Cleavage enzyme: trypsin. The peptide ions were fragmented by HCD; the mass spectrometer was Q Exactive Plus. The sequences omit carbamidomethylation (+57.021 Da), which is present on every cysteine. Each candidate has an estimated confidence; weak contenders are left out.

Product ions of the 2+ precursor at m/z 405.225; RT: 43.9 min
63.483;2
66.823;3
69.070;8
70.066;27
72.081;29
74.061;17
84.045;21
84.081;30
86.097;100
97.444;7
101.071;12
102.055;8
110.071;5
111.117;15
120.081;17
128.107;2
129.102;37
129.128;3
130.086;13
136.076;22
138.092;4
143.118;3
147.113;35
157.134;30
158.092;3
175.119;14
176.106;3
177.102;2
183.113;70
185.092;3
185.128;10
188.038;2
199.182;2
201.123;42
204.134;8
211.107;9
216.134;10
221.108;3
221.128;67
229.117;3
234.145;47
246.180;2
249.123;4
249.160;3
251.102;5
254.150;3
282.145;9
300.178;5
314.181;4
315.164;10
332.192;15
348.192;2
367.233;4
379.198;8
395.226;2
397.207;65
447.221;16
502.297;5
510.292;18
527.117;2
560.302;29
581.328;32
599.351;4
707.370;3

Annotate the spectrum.
- 72.081: V immonium
- 84.045: E-18 immonium
- 84.081: K-17 immonium
- 86.097: L/I immonium
- 102.055: a1
- 129.102: y1-18
- 130.086: y1-17
- 136.076: Y immonium
- 147.113: y1
- 157.134: internal-AI-28
- 185.128: internal-AI
- 201.123: a2
- 211.107: b2-18
- 216.134: y2-18
- 229.117: b2
- 234.145: y2
- 251.102: internal-YS
- 282.145: b3-18
- 332.192: y6-17^2+
- 348.192: internal-AIY
- 379.198: y3-18
- 395.226: b4-18
- 397.207: y3
- 510.292: y4
- 581.328: y5

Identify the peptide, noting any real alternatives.
EVAIYSK
Estimated probability: 98%

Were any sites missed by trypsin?
Missed cleavages: none.